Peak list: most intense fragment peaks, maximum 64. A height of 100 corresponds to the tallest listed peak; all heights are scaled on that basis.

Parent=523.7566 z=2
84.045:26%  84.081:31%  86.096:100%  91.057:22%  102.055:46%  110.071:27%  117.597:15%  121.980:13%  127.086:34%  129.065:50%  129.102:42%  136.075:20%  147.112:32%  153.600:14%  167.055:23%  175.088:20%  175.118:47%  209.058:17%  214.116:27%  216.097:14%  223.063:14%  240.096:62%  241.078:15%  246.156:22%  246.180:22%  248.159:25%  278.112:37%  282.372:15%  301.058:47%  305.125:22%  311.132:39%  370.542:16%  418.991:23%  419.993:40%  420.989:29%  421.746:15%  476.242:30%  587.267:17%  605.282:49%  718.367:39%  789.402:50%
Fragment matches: 175.118 is y1 +R, 246.156 is y2 +A, 476.242 is y4 +ET, 605.282 is y5 +E, 718.367 is y6 +I, 789.402 is y7 +A, 587.267 is y5-H2O, 240.096 is b2-H2O, 241.078 is b2-NH3, 311.132 is b3-H2O, 102.055 is a1, 84.045 is imm E-H2O, 86.096 is imm L/I
Candidate peptides: {"EQAIEETAR": "99%"}
Mods: none
Elemental formula: C42H71N13O18
Share of listed intensity explained: 43%
Bonds covered: 6 of 8
Taxon: Nitrospira moscoviensis
Residues the ladder does not order: E1-Q2, E6-T7

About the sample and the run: The sample was obtained from Nitrospira moscoviensis. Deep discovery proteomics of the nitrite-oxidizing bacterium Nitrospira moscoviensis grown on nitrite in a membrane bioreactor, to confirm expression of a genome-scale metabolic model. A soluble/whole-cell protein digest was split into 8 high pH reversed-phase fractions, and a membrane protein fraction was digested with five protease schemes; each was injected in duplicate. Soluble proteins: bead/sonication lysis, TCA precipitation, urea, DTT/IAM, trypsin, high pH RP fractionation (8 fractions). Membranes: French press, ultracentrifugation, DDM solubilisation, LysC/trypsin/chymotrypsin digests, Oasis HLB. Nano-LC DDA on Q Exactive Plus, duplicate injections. Sample conditions: run type: fraction series; strain: M-1; genome: NZ_CP011801.1; material: cells; medium: NOB mineral salts medium with nitrite; setting: membrane bioreactor, steady state; extract: soluble protein fraction, high pH reversed-phase fractionated; fraction: high pH fraction 1. Proteolysis was carried out with trypsin.